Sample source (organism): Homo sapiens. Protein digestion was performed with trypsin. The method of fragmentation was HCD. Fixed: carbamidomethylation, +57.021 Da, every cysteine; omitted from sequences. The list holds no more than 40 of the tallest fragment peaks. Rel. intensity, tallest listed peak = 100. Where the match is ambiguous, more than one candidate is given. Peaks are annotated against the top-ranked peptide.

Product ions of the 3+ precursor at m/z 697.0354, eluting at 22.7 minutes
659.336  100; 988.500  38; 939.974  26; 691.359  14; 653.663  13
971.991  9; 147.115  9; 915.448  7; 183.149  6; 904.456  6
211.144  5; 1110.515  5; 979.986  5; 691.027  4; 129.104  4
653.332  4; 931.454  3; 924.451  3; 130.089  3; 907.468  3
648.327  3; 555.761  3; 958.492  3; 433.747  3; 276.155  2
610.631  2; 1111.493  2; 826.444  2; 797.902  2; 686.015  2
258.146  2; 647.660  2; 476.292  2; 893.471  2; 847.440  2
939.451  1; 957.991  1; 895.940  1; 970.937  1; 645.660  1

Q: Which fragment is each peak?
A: y1 +K (147.12); y2 +E (276.16); y7 (939.45); y9 +GN (1110.52); y9++ (555.76); y13++ (797.90); y14++ +V (847.44); y15++ +N (904.46); y16++ +A (939.97); y17++ +P (988.50); y17+++ (659.34); b2 +LP (211.14); b8++ (433.75); b16++ (907.47); b17++ +E (971.99); y1-NH3 (130.09); y2-H2O (258.15); y15-NH3++ (895.94); y16-NH3++ (931.45); y17-NH3++ (979.99); a2 (183.15); precursor-H2O+++ (691.03); precursor-NH3+++ (691.36)

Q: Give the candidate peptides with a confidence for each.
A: LPANVRQSLGNSQREYEK
Reliability: 0.90
Other possibilities: none in contention